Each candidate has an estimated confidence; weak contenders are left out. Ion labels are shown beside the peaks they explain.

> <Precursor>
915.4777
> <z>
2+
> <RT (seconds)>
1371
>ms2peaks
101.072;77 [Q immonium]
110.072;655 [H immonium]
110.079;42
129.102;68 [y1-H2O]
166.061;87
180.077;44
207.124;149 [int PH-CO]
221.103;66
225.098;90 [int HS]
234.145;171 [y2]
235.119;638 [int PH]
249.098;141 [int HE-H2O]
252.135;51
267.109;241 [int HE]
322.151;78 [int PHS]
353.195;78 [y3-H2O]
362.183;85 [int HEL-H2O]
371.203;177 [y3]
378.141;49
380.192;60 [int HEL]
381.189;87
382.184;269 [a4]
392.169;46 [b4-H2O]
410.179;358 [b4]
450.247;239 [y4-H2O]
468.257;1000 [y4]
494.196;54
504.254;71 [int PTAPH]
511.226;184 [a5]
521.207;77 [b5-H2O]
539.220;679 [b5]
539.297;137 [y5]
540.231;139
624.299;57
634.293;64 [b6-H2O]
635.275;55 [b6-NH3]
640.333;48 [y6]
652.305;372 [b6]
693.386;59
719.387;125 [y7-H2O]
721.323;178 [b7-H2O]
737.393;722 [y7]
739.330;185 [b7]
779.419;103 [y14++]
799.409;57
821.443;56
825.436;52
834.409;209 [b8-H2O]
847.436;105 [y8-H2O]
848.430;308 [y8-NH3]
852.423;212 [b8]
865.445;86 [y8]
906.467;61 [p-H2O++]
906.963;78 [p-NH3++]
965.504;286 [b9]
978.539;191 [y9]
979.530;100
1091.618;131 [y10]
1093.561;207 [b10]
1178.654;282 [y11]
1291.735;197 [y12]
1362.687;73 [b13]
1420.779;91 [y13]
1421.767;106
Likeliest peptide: SGQHELSLIQPTAPHSK
Probability: 99%
Modified residues: none; Chemical formula: C79H128N24O26; Calculated mass: 1828.9432 Da; Backbone bonds with an ion: 13 of 16; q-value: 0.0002; Protein's organism: Salmo salar; Stretches of unproven order: S1-Q3, S16-K17

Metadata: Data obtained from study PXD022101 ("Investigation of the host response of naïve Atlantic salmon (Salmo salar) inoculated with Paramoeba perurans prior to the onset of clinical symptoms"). Organism of origin: Salmo salar. The protein sample was treated with trypsin for digestion. Mass spectrometer: Q Exactive. Fragmentation method: HCD.